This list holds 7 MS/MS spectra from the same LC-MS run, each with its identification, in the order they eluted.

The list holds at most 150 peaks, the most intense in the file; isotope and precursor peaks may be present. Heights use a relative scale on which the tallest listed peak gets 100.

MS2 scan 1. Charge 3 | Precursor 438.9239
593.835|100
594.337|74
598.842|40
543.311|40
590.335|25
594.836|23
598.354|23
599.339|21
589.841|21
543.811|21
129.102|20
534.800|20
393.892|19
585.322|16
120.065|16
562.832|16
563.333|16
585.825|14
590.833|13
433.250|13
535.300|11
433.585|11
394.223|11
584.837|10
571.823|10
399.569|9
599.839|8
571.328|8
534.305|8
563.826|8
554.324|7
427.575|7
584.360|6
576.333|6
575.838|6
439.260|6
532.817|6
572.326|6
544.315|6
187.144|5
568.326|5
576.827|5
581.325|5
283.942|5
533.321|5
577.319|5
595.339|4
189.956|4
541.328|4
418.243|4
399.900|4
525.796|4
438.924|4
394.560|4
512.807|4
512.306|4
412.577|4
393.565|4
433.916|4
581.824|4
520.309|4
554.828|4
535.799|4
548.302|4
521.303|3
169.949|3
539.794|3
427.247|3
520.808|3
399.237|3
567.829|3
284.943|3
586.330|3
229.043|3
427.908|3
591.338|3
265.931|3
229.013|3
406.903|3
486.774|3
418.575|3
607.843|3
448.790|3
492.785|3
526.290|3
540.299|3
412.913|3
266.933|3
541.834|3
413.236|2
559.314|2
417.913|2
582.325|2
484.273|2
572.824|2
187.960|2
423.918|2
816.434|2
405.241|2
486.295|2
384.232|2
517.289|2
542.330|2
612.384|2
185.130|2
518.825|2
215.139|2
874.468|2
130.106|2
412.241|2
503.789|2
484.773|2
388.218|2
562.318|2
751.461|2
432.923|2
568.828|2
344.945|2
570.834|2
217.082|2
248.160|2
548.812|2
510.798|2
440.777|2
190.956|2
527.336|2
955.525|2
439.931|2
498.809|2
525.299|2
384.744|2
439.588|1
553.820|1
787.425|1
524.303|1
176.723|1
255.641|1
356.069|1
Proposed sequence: KTLRQIRQGNT (prob. 99%)
Matched peaks: 120.065 y1 | 816.434 y7 | 486.774 y8²⁺ | 543.311 y9²⁺ | 593.835 y10²⁺ | 448.790 b7²⁺ | 541.328 b9²⁺ | 598.354 b10²⁺ | 217.082 y2-NH3 | 534.305 y9-H2O²⁺ | 534.800 y9-NH3²⁺ | 584.837 y10-H2O²⁺ | 585.322 y10-NH3²⁺ | 532.817 b9-NH3²⁺ | 589.841 b10-NH3²⁺ | 432.923 p-H2O³⁺ | 433.250 p-NH3³⁺ | 438.924 p³⁺ | 187.144 internal TL-CO | 215.139 internal TL | 433.585 p-NH3³⁺+i | 433.916 p-NH3³⁺+2i | 439.260 p³⁺+i | 533.321 b9-NH3²⁺+i | 535.300 y9-NH3²⁺+i | 535.799 y9-NH3²⁺+2i | 541.834 b9²⁺+i | 542.330 b9²⁺+2i | 543.811 y9²⁺+i | 544.315 y9²⁺+2i | 585.825 y10-NH3²⁺+i | 586.330 y10-NH3²⁺+2i | 594.337 y10²⁺+i | 594.836 y10²⁺+2i | 595.339 y10²⁺+3i

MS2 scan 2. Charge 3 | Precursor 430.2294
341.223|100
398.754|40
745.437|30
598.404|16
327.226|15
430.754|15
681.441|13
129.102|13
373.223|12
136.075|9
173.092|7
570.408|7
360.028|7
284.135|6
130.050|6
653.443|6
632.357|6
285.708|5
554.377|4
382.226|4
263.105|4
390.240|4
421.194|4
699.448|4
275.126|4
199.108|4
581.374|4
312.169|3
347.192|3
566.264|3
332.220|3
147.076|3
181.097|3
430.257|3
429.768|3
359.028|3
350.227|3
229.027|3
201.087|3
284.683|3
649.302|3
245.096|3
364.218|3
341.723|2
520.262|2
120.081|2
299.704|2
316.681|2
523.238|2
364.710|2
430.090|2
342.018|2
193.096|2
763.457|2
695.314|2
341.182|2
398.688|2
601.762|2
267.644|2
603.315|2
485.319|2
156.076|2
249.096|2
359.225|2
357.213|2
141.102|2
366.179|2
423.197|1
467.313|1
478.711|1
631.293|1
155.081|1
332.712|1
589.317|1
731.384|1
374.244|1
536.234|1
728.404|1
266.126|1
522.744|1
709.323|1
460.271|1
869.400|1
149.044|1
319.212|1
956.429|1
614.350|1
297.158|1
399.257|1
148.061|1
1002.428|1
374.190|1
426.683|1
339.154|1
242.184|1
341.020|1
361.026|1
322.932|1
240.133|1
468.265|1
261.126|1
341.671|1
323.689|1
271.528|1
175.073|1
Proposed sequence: KEVQTNELKAE (prob. 90%)
Matched peaks: 148.061 y1 | 347.192 y3 | 460.271 y4 | 589.317 y5 | 357.213 b3 | 130.050 y1-H2O | 201.087 y2-H2O | 240.133 b2-H2O

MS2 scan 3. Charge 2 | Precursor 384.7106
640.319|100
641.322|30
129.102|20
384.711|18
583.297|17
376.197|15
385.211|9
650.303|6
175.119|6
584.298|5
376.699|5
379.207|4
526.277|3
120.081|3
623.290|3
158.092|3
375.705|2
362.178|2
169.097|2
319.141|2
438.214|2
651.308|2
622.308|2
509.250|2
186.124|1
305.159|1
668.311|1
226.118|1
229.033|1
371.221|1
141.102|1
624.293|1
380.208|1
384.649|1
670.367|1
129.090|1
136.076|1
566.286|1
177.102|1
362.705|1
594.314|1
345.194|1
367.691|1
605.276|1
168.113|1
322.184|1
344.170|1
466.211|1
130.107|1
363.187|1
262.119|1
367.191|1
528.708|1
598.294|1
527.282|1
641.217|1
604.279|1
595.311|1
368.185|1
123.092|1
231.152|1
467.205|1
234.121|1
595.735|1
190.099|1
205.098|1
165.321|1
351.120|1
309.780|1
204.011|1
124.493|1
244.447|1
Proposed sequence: KGGFGFR (prob. 99%)
Matched peaks: 175.119 y1 | 322.184 y2 | 379.207 y3 | 526.277 y4 | 583.297 y5 | 640.319 y6 | 186.124 b2 | 158.092 y1-NH3 | 305.159 y2-NH3 | 362.178 y3-NH3 | 509.250 y4-NH3 | 623.290 y6-NH3 | 168.113 b2-H2O | 169.097 b2-NH3 | 226.118 b3-NH3 | 375.705 p-H2O²⁺ | 376.197 p-NH3²⁺ | 384.711 p²⁺ | 177.102 internal GF-CO | 205.098 internal GF | 262.119 internal GGF | 319.141 internal GGFG | 120.081 imm(F) | 376.699 p-NH3²⁺+i | 380.208 y3+i | 385.211 p²⁺+i | 527.282 y4+i | 584.298 y5+i | 624.293 y6-NH3+i | 641.322 y6+i

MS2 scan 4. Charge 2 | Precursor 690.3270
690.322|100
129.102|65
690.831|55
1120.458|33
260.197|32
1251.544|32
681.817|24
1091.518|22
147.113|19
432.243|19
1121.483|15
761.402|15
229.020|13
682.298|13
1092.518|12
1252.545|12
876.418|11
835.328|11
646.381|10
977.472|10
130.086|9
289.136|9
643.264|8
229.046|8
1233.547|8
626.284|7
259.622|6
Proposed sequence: KC(cam)NTDDTIGDLK (prob. 99%)
Matched peaks: 147.113 y1 | 260.197 y2 | 432.243 y4 | 646.381 y6 | 761.402 y7 | 876.418 y8 | 977.472 y9 | 1091.518 y10 | 1251.544 y11 | 626.284 y11²⁺ | 289.136 b2 | 835.328 b7 | 1120.458 b10 | 1233.547 b11 | 129.102 y1-H2O | 130.086 y1-NH3 | 681.817 p-NH3²⁺ | 1092.518 y10+i | 1252.545 y11+i

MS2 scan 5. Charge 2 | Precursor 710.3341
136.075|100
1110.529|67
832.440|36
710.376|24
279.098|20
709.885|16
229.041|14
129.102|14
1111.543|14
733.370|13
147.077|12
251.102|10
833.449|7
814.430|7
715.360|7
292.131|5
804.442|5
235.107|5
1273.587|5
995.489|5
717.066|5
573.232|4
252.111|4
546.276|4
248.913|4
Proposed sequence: KLTSDSTVYDYAG (prob. 90%)
Matched peaks: 147.077 y2 | 733.370 b7 | 832.440 b8 | 995.489 b9 | 1110.529 b10 | 1273.587 b11 | 292.131 y3-H2O | 715.360 b7-H2O | 814.430 b8-H2O | 804.442 a8 | 235.107 internal YA | 251.102 internal YD-CO | 279.098 internal YD | 136.075 imm(Y) | 833.449 b8+i

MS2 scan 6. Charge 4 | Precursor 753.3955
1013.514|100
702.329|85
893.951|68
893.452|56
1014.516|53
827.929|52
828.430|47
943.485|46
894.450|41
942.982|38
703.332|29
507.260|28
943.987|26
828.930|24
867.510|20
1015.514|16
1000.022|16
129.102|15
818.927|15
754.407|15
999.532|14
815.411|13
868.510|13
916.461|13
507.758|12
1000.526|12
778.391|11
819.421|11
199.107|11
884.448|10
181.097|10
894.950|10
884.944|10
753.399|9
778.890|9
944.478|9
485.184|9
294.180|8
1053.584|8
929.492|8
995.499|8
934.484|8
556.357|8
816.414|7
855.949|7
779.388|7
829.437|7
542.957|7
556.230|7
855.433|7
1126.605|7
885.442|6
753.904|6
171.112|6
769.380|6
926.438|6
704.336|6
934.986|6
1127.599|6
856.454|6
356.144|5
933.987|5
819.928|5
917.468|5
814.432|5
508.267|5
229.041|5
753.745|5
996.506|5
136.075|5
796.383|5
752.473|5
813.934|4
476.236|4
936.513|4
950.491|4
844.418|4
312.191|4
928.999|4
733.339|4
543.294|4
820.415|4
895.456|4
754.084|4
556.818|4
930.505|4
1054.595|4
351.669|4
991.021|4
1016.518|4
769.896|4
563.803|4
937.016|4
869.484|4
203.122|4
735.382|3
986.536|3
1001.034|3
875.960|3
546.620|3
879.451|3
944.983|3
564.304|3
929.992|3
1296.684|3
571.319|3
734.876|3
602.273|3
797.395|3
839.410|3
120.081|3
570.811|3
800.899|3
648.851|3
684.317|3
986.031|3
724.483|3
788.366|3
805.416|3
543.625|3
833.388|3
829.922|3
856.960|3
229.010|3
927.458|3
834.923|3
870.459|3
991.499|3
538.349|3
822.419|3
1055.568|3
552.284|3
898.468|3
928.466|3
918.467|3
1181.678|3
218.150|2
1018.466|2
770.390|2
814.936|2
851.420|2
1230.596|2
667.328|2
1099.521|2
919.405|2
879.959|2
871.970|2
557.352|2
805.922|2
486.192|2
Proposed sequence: KRVATPVDWKDGDSVMVLPTIPEEEAK (prob. 99%)
Matched peaks: 218.150 y2 | 476.236 y4 | 702.329 y6 | 351.669 y6²⁺ | 815.411 y7 | 916.461 y8 | 1013.514 y9 | 507.260 y9²⁺ | 1126.605 y10 | 563.803 y10²⁺ | 556.357 b5 | 867.510 b8 | 1053.584 b9 | 1181.678 b10 | 648.851 b11²⁺ | 734.876 b13²⁺ | 778.391 b14²⁺ | 827.929 b15²⁺ | 552.284 b15³⁺ | 893.452 b16²⁺ | 942.982 b17²⁺ | 999.532 b18²⁺ | 129.102 y1-H2O | 684.317 y6-H2O | 995.499 y9-H2O | 538.349 b5-H2O | 769.380 b14-H2O²⁺ | 818.927 b15-H2O²⁺ | 884.448 b16-H2O²⁺ | 933.987 b17-H2O²⁺ | 991.021 b18-NH3²⁺ | 753.399 p⁴⁺ | 171.112 internal VA | 181.097 internal TP-H2O | 199.107 internal TP | 294.180 internal LPT-H2O | 312.191 internal LPT | 356.144 internal PEE | 485.184 internal PEEE | 667.328 internal PTIPEE | 486.192 internal PEEE+i | 507.758 y9²⁺+i | 564.304 y10²⁺+i | 703.332 y6+i | 704.336 y6+2i | 735.382 b13²⁺+i | 778.890 b14²⁺+i | 779.388 b14²⁺+2i | 816.414 y7+i | 828.430 b15²⁺+i | 828.930 b15²⁺+2i | 829.437 b15²⁺+3i | 868.510 b8+i | 884.944 b16-H2O²⁺+i | 885.442 b16-H2O²⁺+2i | 893.951 b16²⁺+i | 894.450 b16²⁺+2i | 894.950 b16²⁺+3i | 917.468 y8+i | 918.467 y8+2i | 934.484 b17-H2O²⁺+i | 934.986 b17-H2O²⁺+2i | 943.485 b17²⁺+i | 943.987 b17²⁺+2i | 996.506 y9-H2O+i | 1014.516 y9+i | 1015.514 y9+2i | 1016.518 y9+3i | 1054.595 b9+i | 1127.599 y10+i

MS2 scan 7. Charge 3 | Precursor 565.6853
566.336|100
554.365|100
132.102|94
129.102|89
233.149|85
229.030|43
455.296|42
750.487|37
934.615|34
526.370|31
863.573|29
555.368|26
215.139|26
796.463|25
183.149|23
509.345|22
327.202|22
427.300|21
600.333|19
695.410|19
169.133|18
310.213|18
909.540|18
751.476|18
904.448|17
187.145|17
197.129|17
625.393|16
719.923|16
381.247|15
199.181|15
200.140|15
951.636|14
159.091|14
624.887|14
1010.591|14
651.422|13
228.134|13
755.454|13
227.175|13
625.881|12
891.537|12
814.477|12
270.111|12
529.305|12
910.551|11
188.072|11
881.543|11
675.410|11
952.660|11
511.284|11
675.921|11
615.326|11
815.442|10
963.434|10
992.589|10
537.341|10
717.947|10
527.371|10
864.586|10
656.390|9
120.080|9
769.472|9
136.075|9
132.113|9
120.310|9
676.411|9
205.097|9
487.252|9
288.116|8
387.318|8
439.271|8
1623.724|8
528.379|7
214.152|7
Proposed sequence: KVNIVPVIAKADTLTL (prob. 99%)
Matched peaks: 132.102 y1 | 233.149 y2 | 455.296 b4 | 554.365 b5 | 651.422 b6 | 750.487 b7 | 863.573 b8 | 934.615 b9 | 624.887 b12²⁺ | 675.410 b13²⁺ | 215.139 y2-H2O | 537.341 b5-NH3 | 427.300 a4 | 526.370 a5 | 270.111 internal ADT-H2O | 288.116 internal ADT | 310.213 internal IVP | 327.202 internal VNI | 381.247 internal PVIA | 509.345 internal PVIAK | 527.371 a5+i | 555.368 b5+i | 625.393 b12²⁺+i

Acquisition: Sample source (organism): Homo sapiens. Sample details: material: frontal cortex; clinical group: Alzheimer's disease. The proteins underwent Lys-N digestion. Instrument used: Orbitrap Eclipse. Fragmentation used: HCD.